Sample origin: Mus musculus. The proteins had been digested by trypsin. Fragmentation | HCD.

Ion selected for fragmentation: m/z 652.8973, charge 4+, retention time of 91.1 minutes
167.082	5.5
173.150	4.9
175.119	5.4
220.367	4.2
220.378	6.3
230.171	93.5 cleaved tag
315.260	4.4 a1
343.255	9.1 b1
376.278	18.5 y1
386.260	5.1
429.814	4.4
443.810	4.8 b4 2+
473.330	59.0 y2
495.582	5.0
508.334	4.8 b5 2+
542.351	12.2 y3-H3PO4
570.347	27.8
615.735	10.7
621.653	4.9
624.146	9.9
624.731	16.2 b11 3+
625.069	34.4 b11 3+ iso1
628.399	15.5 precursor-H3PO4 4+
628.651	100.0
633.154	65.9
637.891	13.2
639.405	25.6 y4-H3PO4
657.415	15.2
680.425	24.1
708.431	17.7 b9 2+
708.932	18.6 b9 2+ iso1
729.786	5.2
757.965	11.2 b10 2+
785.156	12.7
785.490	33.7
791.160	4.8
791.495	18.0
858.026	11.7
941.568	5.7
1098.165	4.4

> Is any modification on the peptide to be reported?
Yes, this peptide has a TMT 6/10/11-plex tag on the N-terminus, a TMT 6/10/11-plex tag on K3, a TMT 6/10/11-plex tag on K11, phosphorylation on S13 and a TMT 6/10/11-plex tag on K15.

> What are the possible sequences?
[TMT6plex]-ISK[TMT6plex]VEGTEIVK[TMT6plex]PS[Phospho]PK[TMT6plex]
Match confidence: 98%
Could also be: none in contention